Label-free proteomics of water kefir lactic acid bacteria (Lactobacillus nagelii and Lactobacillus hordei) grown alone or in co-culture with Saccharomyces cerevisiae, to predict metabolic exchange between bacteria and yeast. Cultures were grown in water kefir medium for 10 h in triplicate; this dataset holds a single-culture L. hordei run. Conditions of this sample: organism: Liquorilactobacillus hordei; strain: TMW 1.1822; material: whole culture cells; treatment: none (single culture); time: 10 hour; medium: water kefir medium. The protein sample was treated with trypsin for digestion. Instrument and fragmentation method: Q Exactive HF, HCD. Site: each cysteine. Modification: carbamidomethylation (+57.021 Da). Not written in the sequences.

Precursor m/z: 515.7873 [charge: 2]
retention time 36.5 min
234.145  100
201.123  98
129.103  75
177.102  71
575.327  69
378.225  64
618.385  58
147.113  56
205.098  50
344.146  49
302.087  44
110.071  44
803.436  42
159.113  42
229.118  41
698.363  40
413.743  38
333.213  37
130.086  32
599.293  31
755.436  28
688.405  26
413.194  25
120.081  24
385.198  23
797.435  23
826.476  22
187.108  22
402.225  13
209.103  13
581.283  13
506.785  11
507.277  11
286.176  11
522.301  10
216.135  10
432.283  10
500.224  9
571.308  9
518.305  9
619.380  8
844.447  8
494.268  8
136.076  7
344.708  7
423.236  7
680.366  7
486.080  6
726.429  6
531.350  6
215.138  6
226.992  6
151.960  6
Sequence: QFHLTLGSK (very likely, 95%)
Formula: C47H75N13O13
Calculated monoisotopic mass: 1029.5607 Da
Intensity explained: 39%
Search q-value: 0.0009
Order not shown by the fragments: Q1-F2, L4-G7
What each peak is: 147.11 [y1] | 234.15 [y2] | 618.39 [y6] | 755.44 [y7] | 378.23 [y7++] | 413.19 [b3] | 797.44 [b7] | 129.10 [y1-H2O] | 130.09 [y1-NH3] | 216.14 [y2-H2O] | 385.20 [a3] | 506.79 [p-H2O++] | 507.28 [p-NH3++] | 110.07 [immonium H] | 120.08 [immonium F]